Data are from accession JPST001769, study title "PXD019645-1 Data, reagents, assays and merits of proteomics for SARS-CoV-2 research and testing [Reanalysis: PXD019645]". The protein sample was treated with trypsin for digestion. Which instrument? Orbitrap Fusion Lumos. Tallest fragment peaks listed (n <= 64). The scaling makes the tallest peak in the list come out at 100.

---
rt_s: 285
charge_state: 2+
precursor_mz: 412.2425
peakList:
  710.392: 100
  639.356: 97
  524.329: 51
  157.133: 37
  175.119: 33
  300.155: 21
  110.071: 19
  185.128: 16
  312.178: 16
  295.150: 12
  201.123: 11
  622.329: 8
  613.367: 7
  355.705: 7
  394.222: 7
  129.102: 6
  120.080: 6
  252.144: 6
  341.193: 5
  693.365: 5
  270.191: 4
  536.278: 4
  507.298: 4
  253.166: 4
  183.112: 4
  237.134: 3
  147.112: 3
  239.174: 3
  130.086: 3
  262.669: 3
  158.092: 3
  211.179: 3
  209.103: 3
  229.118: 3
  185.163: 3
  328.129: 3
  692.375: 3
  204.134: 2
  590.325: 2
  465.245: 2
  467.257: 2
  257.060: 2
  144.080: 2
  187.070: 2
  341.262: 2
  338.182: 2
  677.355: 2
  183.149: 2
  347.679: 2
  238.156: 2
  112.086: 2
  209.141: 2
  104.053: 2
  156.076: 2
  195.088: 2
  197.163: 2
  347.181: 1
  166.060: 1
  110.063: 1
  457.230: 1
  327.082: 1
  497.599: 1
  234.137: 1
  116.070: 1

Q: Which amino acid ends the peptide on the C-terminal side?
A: The residue is arginine (R).

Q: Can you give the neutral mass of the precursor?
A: Take the m/z, subtract 1.00728, multiply what remains by 2, and you get 822.470 Da.

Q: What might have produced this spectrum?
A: IADIVHR
Assignment confidence: 0.95

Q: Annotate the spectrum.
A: imm(H) (110.071); imm(R-NH3) (112.086); a2+ (157.133); y1-NH3+ (158.092); y1+ (175.119); b2+ (185.128); AD internal (187.070); DI-CO internal (201.123); VH-CO internal (209.141); DI internal (229.118); VH internal (237.134); y4++ (262.669); y2-NH3+ (295.150); b3+ (300.155); y2+ (312.178); y6++ (355.705); y3-NH3+ (394.222); DIVH internal (465.245); y4-NH3+ (507.298); y4+ (524.329); y5-NH3+ (622.329); y5+ (639.356); y6-NH3+ (693.365); y6+ (710.392)

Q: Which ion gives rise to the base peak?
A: m/z 710.392 is identified as y6+, representing the last 6 residues (ADIVHR), charge 1+.

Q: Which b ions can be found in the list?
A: b2 and b3.

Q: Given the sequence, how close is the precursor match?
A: The computed m/z is 412.2429; the error is therefore -0.9 ppm.